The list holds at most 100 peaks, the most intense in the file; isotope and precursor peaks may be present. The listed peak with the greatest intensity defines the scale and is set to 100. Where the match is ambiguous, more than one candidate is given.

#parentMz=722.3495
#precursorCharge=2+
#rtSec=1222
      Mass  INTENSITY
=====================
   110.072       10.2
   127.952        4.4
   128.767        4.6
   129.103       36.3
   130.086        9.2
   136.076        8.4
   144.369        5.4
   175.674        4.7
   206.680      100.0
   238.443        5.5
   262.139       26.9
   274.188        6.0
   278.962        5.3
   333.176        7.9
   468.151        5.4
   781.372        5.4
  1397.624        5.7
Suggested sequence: KAYYHSDVFADK
Estimated probability: 0.90
Chemical formula: C67H94N16O20
Calculated mass: 1442.6830 Da
Mass error: +1.0 ppm
Share of listed intensity explained: 42%
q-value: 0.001
Protein match: non-specific serine/threonine protein kinase (PFDSM3638_01835, A0A5C0XTL3)
Taxon: Pyrococcus furiosus
Neutral mass: 1442.684 Da
Order not shown by the fragments: K1-H5, S6-F9, D11-K12
Peak labels: 110.072 (H immonium); 129.103 (y1-18); 130.086 (y1-17); 136.076 (Y immonium); 262.139 (y2); 333.176 (y3); 781.372 (y7)

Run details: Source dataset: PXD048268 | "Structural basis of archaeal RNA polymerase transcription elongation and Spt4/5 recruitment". In terms of species, the sample is from Pyrococcus furiosus. Sample details: strain: HisOnly; material: His-tag affinity eluate from cell lysate; genotype: plasmid expressing 6xHis-tag only; treatment: pulldown bait: His-tag only (control); time: 12 hours growth; medium: half-strength SME with yeast extract, peptone, pyruvate; setting: 95 °C, anaerobic. The enzyme used for digestion was trypsin. Measurements were performed with Q Exactive HF as the instrument.